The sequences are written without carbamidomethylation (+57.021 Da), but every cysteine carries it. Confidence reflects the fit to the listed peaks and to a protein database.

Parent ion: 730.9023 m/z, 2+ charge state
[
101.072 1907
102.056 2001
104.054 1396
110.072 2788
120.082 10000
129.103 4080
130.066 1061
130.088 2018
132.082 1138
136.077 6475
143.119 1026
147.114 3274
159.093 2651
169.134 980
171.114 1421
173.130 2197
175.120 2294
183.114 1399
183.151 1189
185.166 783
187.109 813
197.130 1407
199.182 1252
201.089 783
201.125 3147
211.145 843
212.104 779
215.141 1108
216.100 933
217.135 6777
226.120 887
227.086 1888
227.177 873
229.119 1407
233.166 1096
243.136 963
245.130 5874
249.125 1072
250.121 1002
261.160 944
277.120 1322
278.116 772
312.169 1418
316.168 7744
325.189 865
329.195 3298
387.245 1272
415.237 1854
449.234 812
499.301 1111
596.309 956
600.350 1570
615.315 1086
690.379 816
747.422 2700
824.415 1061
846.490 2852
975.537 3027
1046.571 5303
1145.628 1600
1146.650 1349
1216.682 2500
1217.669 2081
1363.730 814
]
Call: PFAVAEVFTGIPGR (prob. 99%)
PTMs: none; Theoretical neutral mass: 1459.7823 Da; Explained intensity: 56%; Backbone bonds with an ion: 10 of 13; Protein match: ATP synthase subunit beta (ATP2, A0A1D8PKZ9); Residues: 443-456; Protein's organism: Candida albicans; Observed mass: 1459.790 Da; Order not shown by the fragments: P1-F2, G10-I11, P12-G13
Peaks accounted for:
120.08,Imm-F
316.17,b3
217.14,a2
245.13,b2
1046.57,y10
329.20,y3
201.13,EV-28 internal
975.54,y9
846.49,y8
747.42,y7
1216.68,y12
175.12,y1
102.06,Imm-E
415.24,b4
600.35,y6
171.11,AV internal
312.17,y3-17
229.12,EV internal
387.25,a4
183.15,IP-28 internal
499.30,y5
615.32,b6
249.13,FT internal
143.12,AV-28 internal
325.19,GIPG internal
211.15,IP internal
201.09,AE internal

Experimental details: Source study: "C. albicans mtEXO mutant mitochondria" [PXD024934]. Sample from Candida albicans. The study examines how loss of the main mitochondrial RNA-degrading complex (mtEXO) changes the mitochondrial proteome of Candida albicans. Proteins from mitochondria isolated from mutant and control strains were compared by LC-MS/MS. The sample: material: isolated mitochondria; extract: FASP trypsin digest. The digestion used trypsin. Mass spectrometer: LTQ Orbitrap Elite. Fragmentation method: HCD.